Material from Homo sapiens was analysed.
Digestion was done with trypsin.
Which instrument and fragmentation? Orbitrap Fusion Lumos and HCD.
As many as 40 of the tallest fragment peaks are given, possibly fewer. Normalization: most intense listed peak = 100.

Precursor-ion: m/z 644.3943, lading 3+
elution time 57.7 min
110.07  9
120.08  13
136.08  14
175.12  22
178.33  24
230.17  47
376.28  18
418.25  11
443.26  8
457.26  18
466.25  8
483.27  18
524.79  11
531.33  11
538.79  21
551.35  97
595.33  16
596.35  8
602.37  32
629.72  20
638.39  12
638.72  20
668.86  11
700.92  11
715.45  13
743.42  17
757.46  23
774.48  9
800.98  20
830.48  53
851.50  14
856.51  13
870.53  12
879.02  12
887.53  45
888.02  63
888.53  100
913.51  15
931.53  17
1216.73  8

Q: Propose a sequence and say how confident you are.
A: [+229.1629]-TSIAIDTIINQK[+229.1629]R (prob. 0.99)

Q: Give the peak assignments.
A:
mz,ion
175.12,y1
230.17,tag ion
418.25,b2
531.33,b3
551.35,y7++
602.37,b4
638.39,p-H2O+++
638.72,p-NH3+++
700.92,y10++
715.45,b5
774.48,y4
800.98,y12++
830.48,b6
870.53,y5-NH3
879.02,b12++
913.51,b7-H2O
931.53,b7
1216.73,y8

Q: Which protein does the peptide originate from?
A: ATP synthase F(1) complex subunit alpha, mitochondrial (ATP5F1A, P25705), residues 219 to 231.